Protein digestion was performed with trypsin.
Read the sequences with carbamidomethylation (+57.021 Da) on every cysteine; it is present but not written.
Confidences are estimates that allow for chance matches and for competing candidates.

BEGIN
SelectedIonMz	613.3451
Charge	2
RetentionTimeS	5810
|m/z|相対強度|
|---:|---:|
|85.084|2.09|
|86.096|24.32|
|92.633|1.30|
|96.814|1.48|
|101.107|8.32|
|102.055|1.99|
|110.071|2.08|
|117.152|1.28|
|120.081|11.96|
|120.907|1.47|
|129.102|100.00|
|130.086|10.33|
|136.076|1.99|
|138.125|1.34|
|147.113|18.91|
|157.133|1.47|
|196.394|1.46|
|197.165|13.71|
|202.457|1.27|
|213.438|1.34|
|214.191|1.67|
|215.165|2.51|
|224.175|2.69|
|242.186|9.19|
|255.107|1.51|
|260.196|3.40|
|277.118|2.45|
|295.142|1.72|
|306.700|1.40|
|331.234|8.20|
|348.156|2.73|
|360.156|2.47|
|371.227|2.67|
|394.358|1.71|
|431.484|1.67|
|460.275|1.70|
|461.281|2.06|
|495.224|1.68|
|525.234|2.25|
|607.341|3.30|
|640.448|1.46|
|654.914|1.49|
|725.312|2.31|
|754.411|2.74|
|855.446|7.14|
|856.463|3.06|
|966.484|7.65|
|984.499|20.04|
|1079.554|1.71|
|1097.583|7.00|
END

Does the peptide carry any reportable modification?
Modifications to report: none.

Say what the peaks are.
86.10 (immonium L/I), 101.11 (a1), 102.06 (immonium E), 120.08 (immonium F), 129.10 (y1-H2O), 130.09 (y1-NH3), 147.11 (y1), 214.19 (a2), 224.18 (b2-H2O), 242.19 (b2), 260.20 (y2), 277.12 (int. FE), 295.14 (int. FF), 331.23 (y3), 348.16 (int. FEA), 371.23 (b3), 460.28 (y4), 495.22 (int. FFEA), 525.23 (int. ETFF), 607.34 (y5), 754.41 (y6), 966.48 (b8), 984.50 (y8), 1097.58 (y9)

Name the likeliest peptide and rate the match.
KIETFFEALK
Certainty: firm, 99%